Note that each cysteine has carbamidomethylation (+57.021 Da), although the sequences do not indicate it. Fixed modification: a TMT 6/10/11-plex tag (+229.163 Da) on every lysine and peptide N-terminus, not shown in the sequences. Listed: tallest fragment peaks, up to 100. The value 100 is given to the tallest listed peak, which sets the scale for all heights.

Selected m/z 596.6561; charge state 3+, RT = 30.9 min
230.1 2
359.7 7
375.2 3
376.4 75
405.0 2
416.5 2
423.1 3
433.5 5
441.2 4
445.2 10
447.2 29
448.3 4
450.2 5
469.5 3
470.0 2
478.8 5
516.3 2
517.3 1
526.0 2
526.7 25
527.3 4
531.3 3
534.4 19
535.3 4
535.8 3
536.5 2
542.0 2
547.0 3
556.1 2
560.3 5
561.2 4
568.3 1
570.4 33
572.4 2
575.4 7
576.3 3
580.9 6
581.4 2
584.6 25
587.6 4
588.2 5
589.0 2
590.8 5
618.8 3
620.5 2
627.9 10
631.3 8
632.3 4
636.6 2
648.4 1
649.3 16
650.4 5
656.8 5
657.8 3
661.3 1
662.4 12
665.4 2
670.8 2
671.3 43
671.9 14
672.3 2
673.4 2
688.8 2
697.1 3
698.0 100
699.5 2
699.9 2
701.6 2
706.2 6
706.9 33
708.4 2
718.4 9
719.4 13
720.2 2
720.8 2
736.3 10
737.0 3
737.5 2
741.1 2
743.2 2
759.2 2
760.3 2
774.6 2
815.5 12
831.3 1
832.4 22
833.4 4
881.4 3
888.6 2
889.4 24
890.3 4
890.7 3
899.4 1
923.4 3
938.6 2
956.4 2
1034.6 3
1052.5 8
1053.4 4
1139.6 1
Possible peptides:
#1 QMVMIGYSDSAK | confident
Modified residues: only the fixed ones | Molecular formula: C72[13C]8H132N16[15N]2O23S2 | Calculated mass: 1786.9363 Da | Precursor mass error: +5.7 ppm | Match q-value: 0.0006
Interpreted peaks: 376.4 is y1; 447.2 is y2; 534.4 is y3; 649.3 is y4; 736.3 is y5; 899.4 is y6; 450.2 is y6++; 956.4 is y7; 478.8 is y7++; 588.2 is b3; 719.4 is b4; 832.4 is b5; 889.4 is b6; 445.2 is b6++; 1052.5 is b7; 570.4 is b8++; 627.9 is b9++; 671.3 is b10++; 706.9 is b11++; 631.3 is y4-H2O; 718.4 is y5-H2O; 881.4 is y6-H2O; 662.4 is b10-H2O++; 698.0 is b11-H2O++; 560.3 is a3; 448.3 is y2 M+1; 720.2 is b4 M+1; 833.4 is b5 M+1; 890.3 is b6 M+1; 1053.4 is b7 M+1

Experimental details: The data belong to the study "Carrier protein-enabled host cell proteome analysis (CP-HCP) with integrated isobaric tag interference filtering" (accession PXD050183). The sample was taken from Escherichia coli. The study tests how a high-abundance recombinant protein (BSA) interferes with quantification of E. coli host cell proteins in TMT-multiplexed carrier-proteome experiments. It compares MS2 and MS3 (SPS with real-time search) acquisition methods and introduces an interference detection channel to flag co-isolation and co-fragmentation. Conditions of this sample: strain: DH5-alpha; material: cell lysate digest; medium: LB broth. Enzyme: trypsin. Spectra from Orbitrap Fusion, fragmentation method CID. Fragment masses are of low resolution, good to about 0.5 m/z.